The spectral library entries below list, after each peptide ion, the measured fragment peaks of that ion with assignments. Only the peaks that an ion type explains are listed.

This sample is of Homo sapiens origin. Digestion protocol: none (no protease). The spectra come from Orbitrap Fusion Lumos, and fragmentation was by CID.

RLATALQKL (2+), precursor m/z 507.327
260.196   10 = y2
370.244   4 = y3-H2O
371.228   3 = y3-NH3
442.275   4 = b4
513.313   15 = b5
626.398   42 = b6
754.457   100 = b7
882.555   4 = b8
How sure: high, 99%

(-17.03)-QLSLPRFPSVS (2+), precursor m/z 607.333
312.155   3 = b3
389.202   11 = y4
395.217   2 = y7 2+
397.244   14 = a4
407.228   18 = b4-H2O
425.239   31 = b4
451.758   3 = y8 2+
495.275   2 = y9 2+
536.272   5 = y5
545.805   48 = b10-H2O 2+
554.810   13 = b10 2+
678.393   6 = b6
771.411   4 = y7-H2O
789.425   100 = y7
825.462   14 = b7
991.535   3 = b9-H2O
1009.549   3 = b9
1108.615   3 = b10
How sure: high, 99%

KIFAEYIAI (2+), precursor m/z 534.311
203.139   16 = y2
316.223   5 = y3
389.254   4 = b3
433.242   5 = b7 2+
460.288   5 = b4
468.764   48 = b8 2+
477.237   5 = internal-AEYI
479.286   47 = y4
589.333   61 = b5
679.365   7 = y6
752.396   16 = b6
865.481   82 = b7
921.508   4 = y8-H2O
936.517   100 = b8
How sure: high, 99%